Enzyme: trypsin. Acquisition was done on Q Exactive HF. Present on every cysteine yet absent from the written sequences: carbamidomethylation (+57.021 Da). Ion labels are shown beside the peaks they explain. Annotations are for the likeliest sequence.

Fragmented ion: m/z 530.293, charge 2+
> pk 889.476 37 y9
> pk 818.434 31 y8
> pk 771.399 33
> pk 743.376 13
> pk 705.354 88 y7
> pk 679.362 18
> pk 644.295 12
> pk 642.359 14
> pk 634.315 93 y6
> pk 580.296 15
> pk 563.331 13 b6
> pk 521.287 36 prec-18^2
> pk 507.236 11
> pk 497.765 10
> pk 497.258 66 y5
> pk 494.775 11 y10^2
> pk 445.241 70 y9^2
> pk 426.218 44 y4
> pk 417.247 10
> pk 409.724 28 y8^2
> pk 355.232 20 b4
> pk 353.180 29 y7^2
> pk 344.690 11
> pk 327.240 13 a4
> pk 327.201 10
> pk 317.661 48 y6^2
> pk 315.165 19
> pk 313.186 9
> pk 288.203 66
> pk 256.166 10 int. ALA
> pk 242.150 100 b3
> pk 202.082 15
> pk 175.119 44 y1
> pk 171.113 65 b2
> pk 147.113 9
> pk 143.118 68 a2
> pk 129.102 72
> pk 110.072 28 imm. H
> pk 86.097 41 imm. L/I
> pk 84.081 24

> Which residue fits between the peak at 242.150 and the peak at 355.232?
With a residue mass of 113.084, leucine or isoleucine (L/I) matches the gap of 113.082.

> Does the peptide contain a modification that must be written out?
Negative.

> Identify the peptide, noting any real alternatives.
AVALAHAGHGR 99%

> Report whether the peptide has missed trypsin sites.
Zero missed sites.

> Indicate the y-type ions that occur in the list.
y1, y4, y5, y6, y7, y8, y9 and y10.

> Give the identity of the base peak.
That peak, m/z 242.150, is b3: the first 3 residues (AVA), charge 1+.